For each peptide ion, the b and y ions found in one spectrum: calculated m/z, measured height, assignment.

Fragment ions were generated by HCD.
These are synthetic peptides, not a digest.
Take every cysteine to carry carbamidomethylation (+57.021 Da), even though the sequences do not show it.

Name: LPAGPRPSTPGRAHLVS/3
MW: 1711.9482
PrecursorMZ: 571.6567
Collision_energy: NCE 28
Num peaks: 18
106.05 12 y1
205.12 20 y2
211.14 21 b2
228.13 4 y4²⁺
282.18 4 b3
339.20 3 b4
418.74 8 y8²⁺
439.25 4 b9²⁺
687.88 11 y13²⁺
698.38 91 b14²⁺
716.39 28 y14²⁺
739.42 3 y7
751.91 100 y15²⁺
754.93 66 b15²⁺
800.44 86 y16²⁺
804.46 4 b16²⁺
836.47 10 y8
877.49 3 b9

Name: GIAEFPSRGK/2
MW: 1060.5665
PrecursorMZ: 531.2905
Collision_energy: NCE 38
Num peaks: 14
147.11 10 y1
171.11 43 b2
204.13 2 y2
242.15 24 b3
272.66 12 y5²⁺
346.20 9 y6²⁺
360.24 2 y3
371.19 4 b4
446.24 4 y8²⁺
447.27 7 y4
544.32 100 y5
691.39 61 y6
820.43 29 y7
891.47 54 y8

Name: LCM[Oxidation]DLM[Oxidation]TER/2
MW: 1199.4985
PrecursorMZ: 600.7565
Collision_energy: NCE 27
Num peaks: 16
175.12 6 y1
274.12 41 b2
304.16 4 y2
405.21 12 y3
421.16 5 b3
464.20 5 y7²⁺
536.18 9 b4
544.21 100 y8²⁺
552.24 15 y4
649.27 3 b5
665.33 12 y5
780.36 31 y6
796.30 2 b6
897.35 1 b7
927.39 68 y7
1087.42 8 y8

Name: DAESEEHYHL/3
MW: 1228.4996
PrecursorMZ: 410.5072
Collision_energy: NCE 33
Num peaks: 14
132.10 100 y1
187.07 57 b2
269.16 47 y2
285.15 13 y4²⁺
349.67 8 y5²⁺
414.19 6 y6²⁺
432.22 26 y3
457.70 41 y7²⁺
522.23 8 y8²⁺
557.74 1 y9²⁺
569.28 15 y4
698.33 10 y5
827.37 5 y6
914.40 7 y7

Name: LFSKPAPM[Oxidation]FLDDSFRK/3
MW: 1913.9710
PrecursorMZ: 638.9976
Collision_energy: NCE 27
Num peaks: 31
147.11 11 y1
261.16 27 b2
269.16 3 y4²⁺
303.21 2 y2
326.67 7 y5²⁺
348.19 8 b3
371.22 5 b7²⁺
384.19 4 y6²⁺
440.73 5 y7²⁺
444.74 15 b8²⁺
450.28 3 y3
476.29 2 b4
514.26 6 y8²⁺
518.27 8 b9²⁺
537.31 11 y4
587.78 2 y9²⁺
636.31 43 y10²⁺
644.38 7 b6
652.34 18 y5
671.83 6 y11²⁺
720.35 100 y12²⁺
767.37 42 y6
784.40 11 y13²⁺
827.92 90 y14²⁺
880.45 18 y7
888.46 12 b8
901.45 32 y15²⁺
1027.52 17 y8
1035.53 8 b9
1271.61 6 y10
1439.70 6 y12

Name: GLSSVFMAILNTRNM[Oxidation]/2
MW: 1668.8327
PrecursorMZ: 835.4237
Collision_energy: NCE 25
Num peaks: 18
166.05 55 y1
171.11 9 b2
280.10 17 y2
436.20 11 y3
444.25 17 b5
537.24 27 y4
613.80 9 y10²⁺
651.29 82 y5
722.35 21 b7
764.37 88 y6
793.39 16 b8
806.91 25 y14²⁺
877.46 66 y7
906.48 22 b9
948.49 70 y8
1079.53 60 y9
1226.60 100 y10
1390.75 12 b13

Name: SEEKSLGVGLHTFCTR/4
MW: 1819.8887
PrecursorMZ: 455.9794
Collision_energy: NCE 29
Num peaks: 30
175.12 10 y1
217.08 30 b2
276.17 3 y2
292.14 1 y4²⁺
346.12 2 b3
364.19 1 y9³⁺
411.19 48 y6²⁺
436.20 10 y3
444.23 1 b9²⁺
467.73 6 y7²⁺
474.22 9 b4
492.60 8 y13³⁺
496.24 74 y8²⁺
535.61 13 y14³⁺
545.78 22 y9²⁺
561.25 16 b5
574.29 100 y10²⁺
578.63 5 y15³⁺
583.27 22 y4
630.83 17 y11²⁺
674.34 46 b6
674.35 46 y12²⁺
684.31 49 y5
693.36 1 b13²⁺
731.36 15 b7
738.39 4 y13²⁺
821.37 21 y6
934.46 3 y7
991.48 8 y8
1147.57 1 y10

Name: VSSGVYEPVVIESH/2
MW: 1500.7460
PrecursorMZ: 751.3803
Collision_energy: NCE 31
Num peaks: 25
156.08 21 y1
187.11 16 b2
243.11 28 y2
274.14 1 b3
331.16 51 b4
372.15 31 y3
390.72 11 y7²⁺
430.23 13 b5
485.24 42 y4
536.77 1 y9²⁺
584.30 26 y5
593.29 3 b6
658.33 1 y12²⁺
683.37 5 y6
722.34 3 b7
780.43 100 y7
819.39 1 b8
909.47 20 y8
918.46 2 b9
1017.53 1 b10
1072.53 56 y9
1171.60 4 y10
1228.62 6 y11
1315.65 6 y12
1402.68 3 y13

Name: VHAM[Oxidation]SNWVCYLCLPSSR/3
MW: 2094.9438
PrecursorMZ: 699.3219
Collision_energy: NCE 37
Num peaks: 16
175.12 24 y1
237.13 19 b2
308.17 13 b3
421.68 15 b7²⁺
446.24 91 y4
455.21 6 b4
471.22 4 b8²⁺
559.32 34 y5
656.28 30 b6
719.35 100 y6
832.43 43 y7
842.36 47 b7
941.43 16 b8
995.50 32 y8
1101.46 7 b9
1155.53 67 y9

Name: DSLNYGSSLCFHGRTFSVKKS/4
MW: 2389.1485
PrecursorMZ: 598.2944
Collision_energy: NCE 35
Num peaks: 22
106.05 100 y1
203.07 79 b2
234.14 62 y2
266.16 5 y7³⁺
316.15 10 b3
362.24 14 y3
430.19 10 b4
485.25 11 y12³⁺
505.29 14 y9²⁺
522.95 13 y13³⁺
551.96 17 y14³⁺
573.82 16 y10²⁺
580.97 22 y15³⁺
599.97 34 y16³⁺
647.36 27 y11²⁺
654.33 19 y17³⁺
727.37 46 y12²⁺
762.38 13 b20³⁺
783.91 20 y13²⁺
827.43 18 y14²⁺
870.95 14 y15²⁺
899.46 57 y16²⁺

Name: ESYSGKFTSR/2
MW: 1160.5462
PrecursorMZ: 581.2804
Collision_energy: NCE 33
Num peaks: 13
175.12 38 y1
217.08 26 b2
262.15 11 y2
348.20 14 y6²⁺
363.20 29 y3
391.71 37 y7²⁺
473.24 42 y8²⁺
510.27 71 y4
516.76 40 y9²⁺
638.36 17 y5
695.38 73 y6
782.42 100 y7
945.48 28 y8